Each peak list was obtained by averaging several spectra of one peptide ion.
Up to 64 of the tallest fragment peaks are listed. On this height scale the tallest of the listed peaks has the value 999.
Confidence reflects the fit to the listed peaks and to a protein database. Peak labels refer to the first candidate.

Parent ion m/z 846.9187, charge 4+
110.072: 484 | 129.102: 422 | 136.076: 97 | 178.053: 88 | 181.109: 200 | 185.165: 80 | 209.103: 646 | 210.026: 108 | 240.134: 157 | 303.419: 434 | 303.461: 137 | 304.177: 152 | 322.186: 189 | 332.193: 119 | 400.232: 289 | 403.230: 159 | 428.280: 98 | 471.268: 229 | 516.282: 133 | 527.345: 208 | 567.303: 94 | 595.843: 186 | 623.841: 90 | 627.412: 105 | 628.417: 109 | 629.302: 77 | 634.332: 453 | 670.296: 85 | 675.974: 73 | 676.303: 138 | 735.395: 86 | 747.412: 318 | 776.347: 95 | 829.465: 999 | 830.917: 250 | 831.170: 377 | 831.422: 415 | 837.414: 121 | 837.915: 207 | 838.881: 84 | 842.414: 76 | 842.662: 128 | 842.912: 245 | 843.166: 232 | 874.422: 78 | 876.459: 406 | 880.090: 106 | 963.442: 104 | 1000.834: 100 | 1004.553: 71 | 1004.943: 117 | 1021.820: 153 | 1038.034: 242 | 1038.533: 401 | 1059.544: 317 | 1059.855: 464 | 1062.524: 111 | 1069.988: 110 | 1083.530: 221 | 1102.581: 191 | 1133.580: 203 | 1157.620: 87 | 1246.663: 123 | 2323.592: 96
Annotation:
| m/z | ion |
|---|---|
| 400.23 | y4 |
| 471.27 | y5 |
| 634.33 | y6 |
| 747.41 | y7 |
| 876.46 | y8 |
| 1004.55 | y9 |
| 1133.58 | y10 |
| 567.30 | y10²⁺ |
| 1246.66 | y11 |
| 623.84 | y11²⁺ |
| 831.42 | y15²⁺ |
| 1038.03 | y19²⁺ |
| 1021.82 | y27³⁺ |
| 1059.54 | y28³⁺ |
| 209.10 | b2 |
| 322.19 | b3 |
| 629.30 | b6 |
| 776.35 | b7 |
| 675.97 | b18³⁺ |
| 1069.99 | b19²⁺ |
| 880.09 | b23³⁺ |
| 1157.62 | y21-H2O²⁺ |
| 304.18 | b3-H2O |
| 1004.94 | b18-NH3²⁺ |
| 181.11 | a2 |
| 830.92 | parent-CH4SO⁴⁺ |
| 842.41 | parent-H2O⁴⁺ |
| 842.66 | parent-NH3⁴⁺ |
| 240.13 | internal APA |
| 110.07 | H immonium |
| 136.08 | Y immonium |
| 676.30 | b18³⁺ isotope |
| 831.17 | parent-CH4SO⁴⁺ isotope |
| 842.91 | parent-NH3⁴⁺ isotope |
| 843.17 | parent-NH3⁴⁺ 2nd isotope |
| 1038.53 | y19²⁺ isotope |
Suggested sequence: HAISGYM(+15.99)YNEKGENLSNTLIEKEIYAPAGR, 99%
Modifications: oxidation on M7
Chemical formula: C148H230N40O49S
Intensity explained: 60%
Cleavages seen: 15 of 29
Organism: Escherichia coli

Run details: Biological source: Escherichia coli. Peptide fragmentation: HCD.